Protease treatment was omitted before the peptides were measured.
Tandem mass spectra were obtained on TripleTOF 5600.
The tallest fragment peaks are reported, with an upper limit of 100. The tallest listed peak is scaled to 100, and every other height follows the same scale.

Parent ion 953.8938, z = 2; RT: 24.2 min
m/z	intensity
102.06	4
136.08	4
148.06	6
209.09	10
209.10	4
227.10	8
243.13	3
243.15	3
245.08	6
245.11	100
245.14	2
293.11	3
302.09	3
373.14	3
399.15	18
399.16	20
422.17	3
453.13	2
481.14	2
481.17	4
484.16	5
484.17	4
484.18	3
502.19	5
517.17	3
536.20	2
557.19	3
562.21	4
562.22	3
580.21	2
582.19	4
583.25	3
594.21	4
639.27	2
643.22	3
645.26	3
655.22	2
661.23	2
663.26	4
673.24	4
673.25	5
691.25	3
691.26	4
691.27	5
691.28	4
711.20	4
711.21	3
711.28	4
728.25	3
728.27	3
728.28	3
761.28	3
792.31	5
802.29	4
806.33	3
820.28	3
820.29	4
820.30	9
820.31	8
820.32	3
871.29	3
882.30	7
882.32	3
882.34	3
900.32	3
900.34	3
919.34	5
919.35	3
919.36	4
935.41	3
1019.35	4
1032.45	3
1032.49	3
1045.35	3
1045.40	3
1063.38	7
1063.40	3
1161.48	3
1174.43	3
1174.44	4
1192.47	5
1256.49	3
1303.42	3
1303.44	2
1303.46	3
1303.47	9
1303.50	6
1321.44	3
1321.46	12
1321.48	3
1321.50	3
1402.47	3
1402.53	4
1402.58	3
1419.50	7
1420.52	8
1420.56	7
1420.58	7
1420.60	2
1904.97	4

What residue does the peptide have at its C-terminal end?
Glutamate (E)

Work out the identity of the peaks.
148.06 y1, 245.11 y2, 373.14 b3, 502.19 b4, 728.27 b6, 900.32 b8, 1063.38 b9, 1321.48 b11, 1420.52 b12, 227.10 y2-H2O, 1161.48 y10-H2O, 484.17 b4-H2O, 882.32 b8-H2O, 1045.35 b9-H2O, 1174.43 b10-H2O, 1303.46 b11-H2O, 1402.53 b12-H2O, 562.21 internal PEGDY, 691.26 internal PEGDYE, 136.08 imm(Y)

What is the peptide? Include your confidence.
#1 QEDEPEGDYEEVLEPE, probability 0.99

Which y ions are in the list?
y1 and y2.

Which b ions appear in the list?
b3, b4, b6, b8, b9, b11 and b12.

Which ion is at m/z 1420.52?
The signal at m/z 1420.52 corresponds to b12, namely the first 12 residues (QEDEPEGDYEEV), charge 1+.